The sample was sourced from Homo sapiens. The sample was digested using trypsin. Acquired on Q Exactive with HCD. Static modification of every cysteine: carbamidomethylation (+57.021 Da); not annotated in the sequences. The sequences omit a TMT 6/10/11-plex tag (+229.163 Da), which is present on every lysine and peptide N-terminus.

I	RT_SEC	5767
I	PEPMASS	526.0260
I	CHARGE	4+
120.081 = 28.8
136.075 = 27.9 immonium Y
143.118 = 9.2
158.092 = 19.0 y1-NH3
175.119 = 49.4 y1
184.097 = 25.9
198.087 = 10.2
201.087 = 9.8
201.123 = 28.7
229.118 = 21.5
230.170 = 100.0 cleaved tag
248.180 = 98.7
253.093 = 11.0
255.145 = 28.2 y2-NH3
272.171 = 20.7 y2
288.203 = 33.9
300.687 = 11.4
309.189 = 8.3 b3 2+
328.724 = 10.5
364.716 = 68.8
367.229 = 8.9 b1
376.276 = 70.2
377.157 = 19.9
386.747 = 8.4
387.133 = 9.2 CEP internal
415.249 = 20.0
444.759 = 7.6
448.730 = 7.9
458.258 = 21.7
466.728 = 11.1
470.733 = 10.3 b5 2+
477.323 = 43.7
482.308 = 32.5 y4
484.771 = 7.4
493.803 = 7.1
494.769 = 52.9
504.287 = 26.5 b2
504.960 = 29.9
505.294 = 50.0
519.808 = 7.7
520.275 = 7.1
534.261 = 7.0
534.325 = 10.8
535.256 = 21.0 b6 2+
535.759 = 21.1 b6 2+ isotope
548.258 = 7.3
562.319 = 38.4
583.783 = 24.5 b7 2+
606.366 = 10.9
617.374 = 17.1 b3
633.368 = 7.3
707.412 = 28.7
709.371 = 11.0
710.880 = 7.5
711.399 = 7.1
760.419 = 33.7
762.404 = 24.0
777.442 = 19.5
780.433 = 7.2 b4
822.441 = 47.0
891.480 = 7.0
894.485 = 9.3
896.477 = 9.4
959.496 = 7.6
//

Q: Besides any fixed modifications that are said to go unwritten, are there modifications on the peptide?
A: No, nothing to report.

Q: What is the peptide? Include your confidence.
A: HHLYCEPPVEQPLPR
Confidence in the match: confident, 99%

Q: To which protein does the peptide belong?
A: Plexin-B1 (PLXNB1, O43157), residues 1433 to 1447.

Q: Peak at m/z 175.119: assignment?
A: Ion y1 is the peak at m/z 175.119: the last residue (R), charge 1+.

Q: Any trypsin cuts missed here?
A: Missed sites: 0.